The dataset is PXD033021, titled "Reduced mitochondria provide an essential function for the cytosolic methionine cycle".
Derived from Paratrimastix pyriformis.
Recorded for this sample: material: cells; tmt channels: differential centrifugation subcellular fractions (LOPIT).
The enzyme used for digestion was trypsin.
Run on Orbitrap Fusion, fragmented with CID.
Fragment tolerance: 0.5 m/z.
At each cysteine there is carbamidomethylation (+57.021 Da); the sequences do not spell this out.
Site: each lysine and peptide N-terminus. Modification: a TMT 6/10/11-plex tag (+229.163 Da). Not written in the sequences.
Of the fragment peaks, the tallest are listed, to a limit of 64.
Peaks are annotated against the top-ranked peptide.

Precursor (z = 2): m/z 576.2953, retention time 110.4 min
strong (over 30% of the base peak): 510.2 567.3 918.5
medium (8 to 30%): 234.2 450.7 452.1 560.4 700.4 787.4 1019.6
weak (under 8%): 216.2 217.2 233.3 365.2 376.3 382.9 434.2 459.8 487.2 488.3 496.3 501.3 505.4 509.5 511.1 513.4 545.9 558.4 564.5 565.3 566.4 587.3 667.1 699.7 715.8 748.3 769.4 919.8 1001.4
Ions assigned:
234.2  y2
365.2  y3
452.1  y4
587.3  b3
700.4  b4
787.4  b5
918.5  b6
1019.6  b7
217.2  y2-NH3
434.2  y4-H2O
769.4  b5-H2O
567.3  p-H2O++
Top hit: ELDISMTN
Estimated confidence: 99%
Runners-up: none found
Monoisotopic mass: 1150.5743 Da | Precursor mass error: +1.5 ppm | Explained intensity: 63% | From protein: Ubiquitinconjugating enzyme subfamily protein (PAPYR_6789, A0ABQ8UK41) | Location: 800-807 | Specificity: one end was not made by the enzyme